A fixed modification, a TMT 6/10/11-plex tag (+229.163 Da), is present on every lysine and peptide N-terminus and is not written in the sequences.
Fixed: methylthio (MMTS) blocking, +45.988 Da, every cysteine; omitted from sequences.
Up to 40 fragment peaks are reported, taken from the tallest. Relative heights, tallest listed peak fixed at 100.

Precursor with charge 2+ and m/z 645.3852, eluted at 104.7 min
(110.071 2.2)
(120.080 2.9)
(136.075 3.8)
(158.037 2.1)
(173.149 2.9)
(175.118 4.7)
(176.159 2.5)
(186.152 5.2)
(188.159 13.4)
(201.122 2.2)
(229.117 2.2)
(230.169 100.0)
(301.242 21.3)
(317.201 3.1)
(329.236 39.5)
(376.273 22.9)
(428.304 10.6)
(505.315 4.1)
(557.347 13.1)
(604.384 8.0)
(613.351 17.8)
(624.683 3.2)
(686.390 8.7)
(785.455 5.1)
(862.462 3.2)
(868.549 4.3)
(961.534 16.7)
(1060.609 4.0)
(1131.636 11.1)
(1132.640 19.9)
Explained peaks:
ion	m/z
y1 +K	376.27
y2 +E	505.32
y3 +V	604.38
y5 +EE	862.46
y6 +V	961.53
b1 +V	329.24
b2 +V	428.30
b3 +E	557.35
b4 +E	686.39
b5 +V	785.46
a1	301.24
int. VE-CO	201.12
int. VE	229.12
whole tag	230.17
Match: VVEEVEK
Confidence: confident
Elemental formula: C52[13C]8H102N10[15N]2O18
Calculated monoisotopic mass: 1288.7644 Da
Mass error: -6.6 ppm
Bond coverage: 6 of 6
Measured neutral mass: 1288.756 Da
Order not fixed by the main ion series: none

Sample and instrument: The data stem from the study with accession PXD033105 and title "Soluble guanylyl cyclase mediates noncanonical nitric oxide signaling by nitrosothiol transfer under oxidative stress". Species listed for the study: Mus musculus and Rattus norvegicus. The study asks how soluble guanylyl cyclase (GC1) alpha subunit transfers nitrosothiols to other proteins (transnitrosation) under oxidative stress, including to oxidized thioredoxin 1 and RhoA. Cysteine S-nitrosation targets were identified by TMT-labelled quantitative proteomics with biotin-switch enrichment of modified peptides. Protease for the digest: trypsin. Note that the instrument was Q Exactive HF.